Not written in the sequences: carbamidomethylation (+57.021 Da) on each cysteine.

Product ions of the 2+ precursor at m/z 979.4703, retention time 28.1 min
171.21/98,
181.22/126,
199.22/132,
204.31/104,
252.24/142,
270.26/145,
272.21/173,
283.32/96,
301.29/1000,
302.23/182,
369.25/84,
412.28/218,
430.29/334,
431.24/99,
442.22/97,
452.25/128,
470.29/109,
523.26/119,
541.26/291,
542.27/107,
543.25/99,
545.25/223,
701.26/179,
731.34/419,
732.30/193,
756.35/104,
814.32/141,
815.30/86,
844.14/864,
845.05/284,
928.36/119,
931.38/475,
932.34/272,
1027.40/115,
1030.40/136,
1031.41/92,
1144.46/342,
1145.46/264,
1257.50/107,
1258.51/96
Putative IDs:
#1 VGDPTACINVSIWDEPGK: very high
PTMs: only the fixed ones | Chemical formula: C85H132N22O29S | Calculated mass: 1956.9251 Da | Error: +0.5 ppm | Bond coverage: 12 of 17 | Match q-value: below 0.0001 | Measured neutral mass: 1956.926 Da | Stretches of unproven order: V1-D3, S11-I12, P16-K18
Fragment assignments:
301.29  y3
844.14  y15++
931.38  y8
731.34  y6
1144.46  y10
430.29  y4
541.26  b6
932.34  y8 isotope
1145.46  y10 isotope
545.25  y5
412.28  y4-H2O
732.30  y6 isotope
701.26  b7
272.21  b3
814.32  b8
1030.40  y9
452.25  b5-H2O
523.26  b6-H2O
928.36  b9
1027.40  b10
470.29  b5
1257.50  y11
542.27  b6 isotope
431.24  y4 isotope
442.22  a5
1258.51  y11 isotope
1031.41  y9 isotope
815.30  b8 isotope
369.25  b4

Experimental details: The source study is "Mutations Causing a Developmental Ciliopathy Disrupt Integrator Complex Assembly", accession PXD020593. Organisms in this study: Drosophila melanogaster and Homo sapiens. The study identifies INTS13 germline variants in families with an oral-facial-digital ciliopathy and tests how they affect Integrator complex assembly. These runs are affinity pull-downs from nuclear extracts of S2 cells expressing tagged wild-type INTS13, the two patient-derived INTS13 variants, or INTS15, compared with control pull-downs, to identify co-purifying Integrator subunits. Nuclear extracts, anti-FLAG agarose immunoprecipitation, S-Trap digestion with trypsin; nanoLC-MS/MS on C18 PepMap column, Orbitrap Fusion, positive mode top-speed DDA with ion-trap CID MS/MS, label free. Experimental condition: strain: S2. Enzyme used for proteolysis: trypsin. Instrument: Orbitrap Fusion. Fragment masses are of low resolution, good to about 0.5 m/z.